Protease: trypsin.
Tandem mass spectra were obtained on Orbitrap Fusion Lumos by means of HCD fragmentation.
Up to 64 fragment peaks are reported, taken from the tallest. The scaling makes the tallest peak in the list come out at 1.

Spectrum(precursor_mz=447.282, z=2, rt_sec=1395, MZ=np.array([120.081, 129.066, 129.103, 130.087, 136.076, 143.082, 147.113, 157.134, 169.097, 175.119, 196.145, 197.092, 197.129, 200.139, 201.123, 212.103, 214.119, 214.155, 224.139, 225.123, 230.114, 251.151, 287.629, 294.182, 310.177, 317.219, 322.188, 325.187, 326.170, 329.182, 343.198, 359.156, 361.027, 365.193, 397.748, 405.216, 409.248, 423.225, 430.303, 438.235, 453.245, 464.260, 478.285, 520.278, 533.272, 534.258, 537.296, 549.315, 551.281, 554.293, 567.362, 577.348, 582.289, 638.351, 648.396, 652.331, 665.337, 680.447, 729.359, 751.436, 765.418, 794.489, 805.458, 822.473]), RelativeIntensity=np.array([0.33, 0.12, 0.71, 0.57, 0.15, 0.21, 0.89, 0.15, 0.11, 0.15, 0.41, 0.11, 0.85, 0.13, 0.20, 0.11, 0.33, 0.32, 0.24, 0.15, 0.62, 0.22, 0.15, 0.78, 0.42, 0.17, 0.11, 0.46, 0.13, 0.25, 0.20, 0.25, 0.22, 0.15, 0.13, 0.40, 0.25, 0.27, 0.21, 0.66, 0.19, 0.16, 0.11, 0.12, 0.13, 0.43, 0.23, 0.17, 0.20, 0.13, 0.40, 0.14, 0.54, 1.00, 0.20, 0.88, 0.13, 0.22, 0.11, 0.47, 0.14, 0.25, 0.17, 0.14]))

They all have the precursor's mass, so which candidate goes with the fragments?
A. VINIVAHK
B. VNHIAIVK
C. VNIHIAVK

(C)
Matched b and y ions: 4 for A, 7 for B and 10 for C.

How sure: 0.99
Fragment assignments:
  129.103 y1-H2O
  130.087 y1-NH3
  147.113 y1
  197.092 b2-NH3
  214.119 b2
  310.177 b3-NH3
  317.219 y3
  322.188 int. HIA
  365.193 int. NIH
  397.748 y7^2
  430.303 y4
  464.260 b4
  567.362 y5
  577.348 b5
  680.447 y6
  794.489 y7
Probably mixed in: GAITQFEK (2+, m/z 447.24): b2 129.066, b4 343.198, y3 423.225, y4 551.281, y5 652.331, y6 765.418